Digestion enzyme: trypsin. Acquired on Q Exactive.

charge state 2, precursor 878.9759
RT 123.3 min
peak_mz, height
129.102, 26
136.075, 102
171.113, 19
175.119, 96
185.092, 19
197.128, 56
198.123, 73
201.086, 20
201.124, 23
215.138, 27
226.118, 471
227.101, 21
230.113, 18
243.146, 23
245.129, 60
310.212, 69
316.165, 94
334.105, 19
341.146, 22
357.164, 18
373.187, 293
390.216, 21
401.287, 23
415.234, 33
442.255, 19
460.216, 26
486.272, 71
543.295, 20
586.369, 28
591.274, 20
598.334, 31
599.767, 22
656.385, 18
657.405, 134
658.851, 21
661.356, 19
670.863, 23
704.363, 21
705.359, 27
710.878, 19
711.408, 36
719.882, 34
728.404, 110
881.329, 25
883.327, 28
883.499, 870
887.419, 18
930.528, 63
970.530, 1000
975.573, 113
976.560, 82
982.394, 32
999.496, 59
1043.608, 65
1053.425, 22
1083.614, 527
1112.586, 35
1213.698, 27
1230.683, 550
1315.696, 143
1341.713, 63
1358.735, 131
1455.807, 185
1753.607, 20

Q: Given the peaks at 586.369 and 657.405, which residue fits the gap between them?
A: They sit 71.036 apart, and that matches alanine (A) (residue mass 71.037).

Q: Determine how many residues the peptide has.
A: Residues: 16.

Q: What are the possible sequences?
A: LGMPQFLSPEAQGLLR (confidence 99%)

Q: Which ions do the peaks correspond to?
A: 970.530 = y9; 883.499 = y8; 1230.683 = y11; 1083.614 = y10; 226.118 = internal-PQ; 373.187 = internal-PQF; 1455.807 = y13; 657.405 = y6; 1358.735 = y12; 728.404 = y13(2+); 175.119 = y1; 198.123 = internal-PQ-28; 486.272 = internal-PQFL; 1341.713 = y12-17; 719.882 = y13-17(2+); 586.369 = y5; 401.287 = y3; 670.863 = y12-18(2+); 201.124 = internal-LS; 227.101 = internal-PE; 201.086 = internal-EA; 171.113 = b2; 442.255 = y8(2+); 185.092 = internal-SP

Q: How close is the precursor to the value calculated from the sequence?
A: Theory gives m/z 878.9744; the error is then +1.7 ppm.

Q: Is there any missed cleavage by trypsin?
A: None present.

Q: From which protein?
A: non-specific serine/threonine protein kinase (MEDL_26216, A0A8S3RZG8), residues 276 to 291.

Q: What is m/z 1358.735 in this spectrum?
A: You are looking at y12 at m/z 1358.735, which corresponds to the last 12 residues (QFLSPEAQGLLR), charge 1+.